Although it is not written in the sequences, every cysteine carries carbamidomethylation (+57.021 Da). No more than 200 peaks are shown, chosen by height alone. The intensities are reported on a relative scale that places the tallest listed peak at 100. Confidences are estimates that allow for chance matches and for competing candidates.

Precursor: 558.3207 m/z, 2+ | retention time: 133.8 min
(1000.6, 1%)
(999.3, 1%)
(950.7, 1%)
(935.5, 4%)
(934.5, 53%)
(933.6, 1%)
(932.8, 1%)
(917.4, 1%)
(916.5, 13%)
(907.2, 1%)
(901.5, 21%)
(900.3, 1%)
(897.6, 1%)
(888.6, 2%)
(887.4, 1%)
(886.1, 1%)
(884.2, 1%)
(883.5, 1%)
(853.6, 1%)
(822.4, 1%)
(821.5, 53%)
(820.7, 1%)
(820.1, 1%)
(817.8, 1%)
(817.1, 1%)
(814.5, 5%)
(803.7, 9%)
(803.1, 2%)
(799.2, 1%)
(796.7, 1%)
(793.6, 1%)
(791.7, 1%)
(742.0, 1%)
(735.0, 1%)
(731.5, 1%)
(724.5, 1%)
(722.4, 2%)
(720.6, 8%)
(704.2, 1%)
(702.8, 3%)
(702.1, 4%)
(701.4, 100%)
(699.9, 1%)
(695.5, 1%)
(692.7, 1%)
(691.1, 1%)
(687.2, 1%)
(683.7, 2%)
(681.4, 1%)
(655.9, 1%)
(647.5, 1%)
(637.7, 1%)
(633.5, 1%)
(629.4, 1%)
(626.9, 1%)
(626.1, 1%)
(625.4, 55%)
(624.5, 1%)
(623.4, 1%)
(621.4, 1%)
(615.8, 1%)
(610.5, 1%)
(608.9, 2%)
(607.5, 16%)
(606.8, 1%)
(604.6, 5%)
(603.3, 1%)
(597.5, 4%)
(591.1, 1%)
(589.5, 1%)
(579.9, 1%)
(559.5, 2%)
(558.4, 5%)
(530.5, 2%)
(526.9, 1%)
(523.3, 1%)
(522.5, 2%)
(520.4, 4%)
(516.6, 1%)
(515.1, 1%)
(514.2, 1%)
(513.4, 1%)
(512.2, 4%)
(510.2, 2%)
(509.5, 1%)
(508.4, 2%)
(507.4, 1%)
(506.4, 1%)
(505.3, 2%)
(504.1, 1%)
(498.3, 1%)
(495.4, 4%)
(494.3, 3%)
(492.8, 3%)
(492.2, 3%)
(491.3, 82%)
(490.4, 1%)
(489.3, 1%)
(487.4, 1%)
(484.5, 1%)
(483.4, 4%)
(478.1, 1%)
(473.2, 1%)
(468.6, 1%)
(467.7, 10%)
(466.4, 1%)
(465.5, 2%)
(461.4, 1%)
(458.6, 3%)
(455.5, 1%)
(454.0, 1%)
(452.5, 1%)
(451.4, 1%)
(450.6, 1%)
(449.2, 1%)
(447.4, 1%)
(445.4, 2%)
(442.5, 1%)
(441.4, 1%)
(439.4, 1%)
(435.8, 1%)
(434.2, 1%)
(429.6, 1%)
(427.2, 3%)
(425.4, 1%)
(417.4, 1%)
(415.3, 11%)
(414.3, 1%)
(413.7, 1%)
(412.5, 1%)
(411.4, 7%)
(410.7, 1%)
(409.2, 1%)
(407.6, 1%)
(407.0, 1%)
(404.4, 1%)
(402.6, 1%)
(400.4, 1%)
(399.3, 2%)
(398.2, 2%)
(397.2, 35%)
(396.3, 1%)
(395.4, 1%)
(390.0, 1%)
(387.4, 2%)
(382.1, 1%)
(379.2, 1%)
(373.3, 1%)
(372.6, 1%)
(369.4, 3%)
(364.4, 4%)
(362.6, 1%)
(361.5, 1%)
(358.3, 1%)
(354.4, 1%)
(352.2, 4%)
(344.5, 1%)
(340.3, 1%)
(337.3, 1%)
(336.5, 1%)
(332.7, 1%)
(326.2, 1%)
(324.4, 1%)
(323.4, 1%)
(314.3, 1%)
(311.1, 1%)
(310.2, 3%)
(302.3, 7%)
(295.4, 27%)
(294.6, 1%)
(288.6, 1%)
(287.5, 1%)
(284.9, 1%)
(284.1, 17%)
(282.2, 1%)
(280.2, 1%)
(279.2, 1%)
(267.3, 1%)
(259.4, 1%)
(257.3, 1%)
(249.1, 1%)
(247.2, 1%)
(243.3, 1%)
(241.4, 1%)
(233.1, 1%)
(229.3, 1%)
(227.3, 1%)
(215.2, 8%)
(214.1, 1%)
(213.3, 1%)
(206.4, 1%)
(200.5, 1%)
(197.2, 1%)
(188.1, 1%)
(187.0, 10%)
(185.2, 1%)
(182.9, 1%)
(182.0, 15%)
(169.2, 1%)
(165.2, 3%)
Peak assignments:
| m/z | ion |
|---|---|
| 701.4 | y6+ |
| 491.3 | y4+ |
| 625.4 | b6+ |
| 821.5 | b8+ |
| 934.5 | b9+ |
| 397.2 | b4-H2O+ |
| 295.4 | y2+ |
| 901.5 | y8+ |
| 284.1 | b3-H2O+ |
| 182.0 | y1+ |
| 916.5 | b9-H2O+ |
| 415.3 | b4+ |
| 187.0 | a2+ |
| 215.2 | b2+ |
| 814.5 | y7+ |
| 512.2 | b5+ |
| 935.5 | b9+ 13C |
| 494.3 | b5-H2O+ |
| 492.2 | y4+ 13C |
| 398.2 | b4-H2O+ 13C |
| 917.4 | b9-H2O+ 13C |
| 822.4 | b8+ 13C |
Candidates:
1) DVSLPLPVLY - secure
Modified residues: none
Calculated monoisotopic mass: 1114.6274 Da
Error: -0.5 ppm
Backbone bonds with an ion: 7 of 9
Protein: Putative D-lactate dehydrogenase C713.03, mitochondrial (SPBC713.03, Q9C1X2)
Taxon: Schizosaccharomyces pombe
Residues the ladder does not order: D1-V2, P7-V8

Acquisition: This sample is of Schizosaccharomyces pombe OY26 origin. Protease for the digest: Asp-N. Run on LTQ Orbitrap Elite, fragmented with CID. Low-resolution MS/MS; allow 0.5 m/z on fragment masses.